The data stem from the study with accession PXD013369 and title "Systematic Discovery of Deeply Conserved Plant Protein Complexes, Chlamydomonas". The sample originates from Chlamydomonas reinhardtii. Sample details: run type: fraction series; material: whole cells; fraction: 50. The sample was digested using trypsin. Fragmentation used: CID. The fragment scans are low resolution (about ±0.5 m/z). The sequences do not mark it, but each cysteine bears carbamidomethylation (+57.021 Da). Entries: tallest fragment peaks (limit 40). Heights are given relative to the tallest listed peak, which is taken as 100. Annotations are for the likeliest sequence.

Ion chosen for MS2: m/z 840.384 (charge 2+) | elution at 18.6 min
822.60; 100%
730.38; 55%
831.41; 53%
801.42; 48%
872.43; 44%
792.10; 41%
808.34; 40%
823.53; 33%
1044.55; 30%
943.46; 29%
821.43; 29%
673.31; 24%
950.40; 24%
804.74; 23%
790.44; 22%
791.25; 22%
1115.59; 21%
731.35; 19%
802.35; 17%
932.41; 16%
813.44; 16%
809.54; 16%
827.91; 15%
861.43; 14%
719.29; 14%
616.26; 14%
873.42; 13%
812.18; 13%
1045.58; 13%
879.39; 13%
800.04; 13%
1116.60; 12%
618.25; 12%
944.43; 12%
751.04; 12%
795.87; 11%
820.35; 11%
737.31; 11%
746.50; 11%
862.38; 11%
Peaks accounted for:
616.26,y8
673.31,y9 +G
730.38,y10 +G
801.42,y11 +A
872.43,y12 +A
943.46,y13 +A
1044.55,y14 +T
1115.59,y15 +A
746.50,y19^2
737.31,b8
808.34,b9 +A
879.39,b10 +A
950.40,b11 +A
618.25,b7-18
719.29,b8-18
861.43,b10-18
932.41,b11-18
831.41,parent-18^2
731.35,y10 isotope
802.35,y11 isotope
809.54,b9 isotope
873.42,y12 isotope
944.43,y13 isotope
1045.58,y14 isotope
1116.60,y15 isotope
Match: GMM[Oxidation]TGAATAAAGGGGGGAAAR
How sure: more likely than not, 75%
Not ruled out: GM[Oxidation]MTGAATAAAGGGGGGAAAR - less likely, 20%
Same sequence; the site is what is uncertain.